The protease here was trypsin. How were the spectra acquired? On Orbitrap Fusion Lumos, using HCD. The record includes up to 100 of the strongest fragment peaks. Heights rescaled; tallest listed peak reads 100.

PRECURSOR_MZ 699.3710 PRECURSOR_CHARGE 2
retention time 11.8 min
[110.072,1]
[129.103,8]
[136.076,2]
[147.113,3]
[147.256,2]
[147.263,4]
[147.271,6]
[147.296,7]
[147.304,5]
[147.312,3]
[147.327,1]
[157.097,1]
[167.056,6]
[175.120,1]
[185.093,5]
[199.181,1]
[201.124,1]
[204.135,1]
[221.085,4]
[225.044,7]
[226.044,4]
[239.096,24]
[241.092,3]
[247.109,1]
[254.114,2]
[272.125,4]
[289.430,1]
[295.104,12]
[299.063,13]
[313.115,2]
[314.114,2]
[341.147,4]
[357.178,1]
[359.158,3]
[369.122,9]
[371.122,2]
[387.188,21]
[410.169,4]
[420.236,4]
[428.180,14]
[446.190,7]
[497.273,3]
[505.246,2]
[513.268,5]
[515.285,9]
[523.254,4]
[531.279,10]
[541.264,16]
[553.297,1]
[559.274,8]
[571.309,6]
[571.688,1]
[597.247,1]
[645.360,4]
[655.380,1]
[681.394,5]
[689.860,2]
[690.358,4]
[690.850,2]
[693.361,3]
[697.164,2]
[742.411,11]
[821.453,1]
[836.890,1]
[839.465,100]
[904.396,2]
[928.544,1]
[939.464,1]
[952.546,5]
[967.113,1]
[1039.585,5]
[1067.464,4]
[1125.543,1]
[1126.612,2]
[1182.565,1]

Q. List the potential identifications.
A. SPSSSIPPPSAGSVK
Assignment confidence: firm, 99%

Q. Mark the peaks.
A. 129.103 = y1-H2O, 147.113 = y1, 157.097 = a2, 185.093 = b2, 201.124 = internal SI, 254.114 = b3-H2O, 272.125 = b3, 341.147 = b4-H2O, 359.158 = b4, 420.236 = y9 2+, 428.180 = b5-H2O, 446.190 = b5, 531.279 = y6-NH3, 541.264 = b6-H2O, 559.274 = b6, 645.360 = y7, 690.358 = prec-H2O 2+, 690.850 = prec-NH3 2+, 742.411 = y8, 821.453 = y9-H2O, 839.465 = y9, 952.546 = y10, 1039.585 = y11, 1126.612 = y12

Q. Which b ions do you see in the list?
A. b2, b3, b4, b5 and b6.

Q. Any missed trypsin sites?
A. No, none.